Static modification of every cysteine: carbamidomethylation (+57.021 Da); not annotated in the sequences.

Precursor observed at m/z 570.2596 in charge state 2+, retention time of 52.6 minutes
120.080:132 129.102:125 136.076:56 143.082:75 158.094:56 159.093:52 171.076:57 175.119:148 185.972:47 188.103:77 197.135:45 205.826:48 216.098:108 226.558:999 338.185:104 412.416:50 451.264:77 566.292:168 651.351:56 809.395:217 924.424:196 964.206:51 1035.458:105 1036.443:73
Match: NTDGWDIYR, 99%
PTMs: none
Elemental formula: C50H70N14O17
Calculated monoisotopic mass: 1138.5043 Da
Mass error: +0.3 ppm
Share of listed intensity explained: 40%
Cleavages seen: 6 of 8
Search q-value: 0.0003
Residues whose order the peaks leave open: N1-T2, G4-W5
Marked peaks:
120.080 132 unassigned
129.102 125 unassigned
136.076 56 Imm-Y
143.082 75 unassigned
158.094 56 y1-17
159.093 52 Imm-W
171.076 57 unassigned
175.119 148 y1
185.972 47 unassigned
188.103 77 a2
197.135 45 unassigned
205.826 48 unassigned
216.098 108 b2
226.558 999 unassigned
338.185 104 y2
412.416 50 unassigned
451.264 77 y3
566.292 168 y4
651.351 56 unassigned
809.395 217 y6
924.424 196 y7
964.206 51 unassigned
1035.458 105 unassigned
1036.443 73 unassigned

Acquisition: The biological source of the sample is Fomitopsis pinicola. Protease for the digest: trypsin. Recorded on Orbitrap Exploris 480.